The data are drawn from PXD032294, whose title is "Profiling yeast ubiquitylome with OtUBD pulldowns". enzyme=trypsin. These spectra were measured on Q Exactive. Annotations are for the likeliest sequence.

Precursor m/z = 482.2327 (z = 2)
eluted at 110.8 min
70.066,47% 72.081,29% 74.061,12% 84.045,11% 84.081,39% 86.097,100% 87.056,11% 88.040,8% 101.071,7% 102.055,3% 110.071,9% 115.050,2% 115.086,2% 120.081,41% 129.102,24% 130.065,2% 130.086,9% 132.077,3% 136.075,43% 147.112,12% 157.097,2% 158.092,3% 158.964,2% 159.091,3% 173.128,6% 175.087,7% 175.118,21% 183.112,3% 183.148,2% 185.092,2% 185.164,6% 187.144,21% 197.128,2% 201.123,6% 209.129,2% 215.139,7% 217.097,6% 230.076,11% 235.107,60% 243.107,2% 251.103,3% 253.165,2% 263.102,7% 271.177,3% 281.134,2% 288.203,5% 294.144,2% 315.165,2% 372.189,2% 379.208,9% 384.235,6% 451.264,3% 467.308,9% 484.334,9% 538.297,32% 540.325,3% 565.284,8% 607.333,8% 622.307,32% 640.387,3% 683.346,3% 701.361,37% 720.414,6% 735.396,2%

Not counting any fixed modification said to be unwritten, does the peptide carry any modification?
None to report.

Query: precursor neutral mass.
The expression (m/z − 1.00728) × 2 evaluates to 962.451 Da.

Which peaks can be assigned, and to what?
| m/z | ion |
|---|---|
| 86.10 | Imm-L/I |
| 88.04 | a1 |
| 120.08 | Imm-F |
| 136.08 | Imm-Y |
| 158.09 | y1-NH3 |
| 175.12 | y1 |
| 235.11 | a2 |
| 251.10 | int YS |
| 263.10 | b2 |
| 271.18 | y2-NH3 |
| 288.20 | y2 |
| 451.26 | y3 |
| 538.30 | y4 |
| 683.35 | y5-H2O |
| 701.36 | y5 |

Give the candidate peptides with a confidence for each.
DFYSYLR - secure, 99%

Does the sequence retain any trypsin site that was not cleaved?
There are none.

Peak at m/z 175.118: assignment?
The peak at m/z 175.118 belongs to y1, i.e. the last residue (R), charge 1+.

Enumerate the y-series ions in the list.
y1, y2, y3, y4 and y5.

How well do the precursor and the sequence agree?
The theoretical value, m/z 482.2322, yields a relative error of +1.1 ppm.